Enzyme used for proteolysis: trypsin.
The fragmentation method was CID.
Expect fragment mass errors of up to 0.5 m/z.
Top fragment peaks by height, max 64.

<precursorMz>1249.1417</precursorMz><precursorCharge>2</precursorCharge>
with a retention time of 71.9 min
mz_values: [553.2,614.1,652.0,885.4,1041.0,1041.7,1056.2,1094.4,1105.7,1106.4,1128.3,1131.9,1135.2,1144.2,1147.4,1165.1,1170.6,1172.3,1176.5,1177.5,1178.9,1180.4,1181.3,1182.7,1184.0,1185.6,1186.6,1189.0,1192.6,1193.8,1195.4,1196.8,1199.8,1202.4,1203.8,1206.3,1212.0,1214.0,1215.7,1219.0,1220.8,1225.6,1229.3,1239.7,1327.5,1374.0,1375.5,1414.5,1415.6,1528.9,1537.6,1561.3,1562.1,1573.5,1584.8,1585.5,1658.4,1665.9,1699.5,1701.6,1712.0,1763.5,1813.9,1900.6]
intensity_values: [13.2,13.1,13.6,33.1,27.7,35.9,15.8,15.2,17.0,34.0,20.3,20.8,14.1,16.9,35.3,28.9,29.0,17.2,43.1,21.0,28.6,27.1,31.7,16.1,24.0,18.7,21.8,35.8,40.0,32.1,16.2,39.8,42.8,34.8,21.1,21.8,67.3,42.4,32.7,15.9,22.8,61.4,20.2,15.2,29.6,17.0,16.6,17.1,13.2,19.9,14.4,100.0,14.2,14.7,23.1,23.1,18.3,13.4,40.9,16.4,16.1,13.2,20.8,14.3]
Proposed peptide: IGDVVLSIDGISAQGMTHLEAQNK selected as M+1, probability 50%; else other, probability 50%
Observed mass: 2496.269 Da (M+1 peak)
Fragment assignments: y23^2 = 1192.6, y21^2 = 1106.4, y12 = 1327.5, y15 = 1584.8, y13 = 1414.5, y13 M+1 = 1415.6